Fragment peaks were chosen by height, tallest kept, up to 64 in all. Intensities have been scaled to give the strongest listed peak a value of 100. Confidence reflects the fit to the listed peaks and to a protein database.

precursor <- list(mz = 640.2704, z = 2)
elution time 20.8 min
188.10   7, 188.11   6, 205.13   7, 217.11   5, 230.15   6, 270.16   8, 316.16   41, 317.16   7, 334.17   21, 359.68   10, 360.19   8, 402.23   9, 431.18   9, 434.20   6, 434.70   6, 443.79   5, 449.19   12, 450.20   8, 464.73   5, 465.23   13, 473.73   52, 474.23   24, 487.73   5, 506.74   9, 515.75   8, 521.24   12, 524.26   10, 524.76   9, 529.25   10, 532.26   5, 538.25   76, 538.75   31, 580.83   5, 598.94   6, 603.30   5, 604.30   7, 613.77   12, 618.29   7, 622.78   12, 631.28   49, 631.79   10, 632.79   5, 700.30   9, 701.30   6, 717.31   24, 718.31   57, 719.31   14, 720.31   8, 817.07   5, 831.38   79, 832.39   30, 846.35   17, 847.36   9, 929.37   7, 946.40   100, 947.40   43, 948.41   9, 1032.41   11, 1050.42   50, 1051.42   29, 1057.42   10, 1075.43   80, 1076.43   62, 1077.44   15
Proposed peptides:
* TQGRC(+57.02)DIDEW (confidence 99%)
PTMs: carbamidomethylation on C5; Molecular formula: C52H78N16O20S; Precursor error: -2.9 ppm; Intensity explained: 72%; Cleavages seen: 6 of 9; Protein match: Retinoschisin (RS1, O15537); Protein positions: 138-147; Neutral mass: 1278.526 Da; Order not shown by the fragments: T1-Q2, G3-C5
Fragment assignments:
205.13  y1+
334.17  y2+
449.19  y3+
1050.42  y8+
230.15  b2+
603.30  b5+
718.31  b6+
359.68  b6++
831.38  b7+
946.40  b8+
473.73  b8++
1075.43  b9+
538.25  b9++
188.10  y1-NH3+
316.16  y2-H2O+
431.18  y3-H2O+
1032.41  y8-H2O+
580.83  y9-H2O++
270.16  b3-NH3+
700.30  b6-H2O+
929.37  b8-NH3+
1057.42  b9-H2O+
631.28  prec-H2O++
719.31  b6+ M+1
832.39  b7+ M+1
947.40  b8+ M+1
1051.42  y8+ M+1
1076.43  b9+ M+1

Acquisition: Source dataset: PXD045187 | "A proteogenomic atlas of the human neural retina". Taxon: Homo sapiens. The sample: material: neural retina; clinical group: healthy (no visual impairment). Enzymatic digestion was performed using chymotrypsin. Which instrument? timsTOF Pro 2. MS2 resolution: low (0.5 m/z tolerance).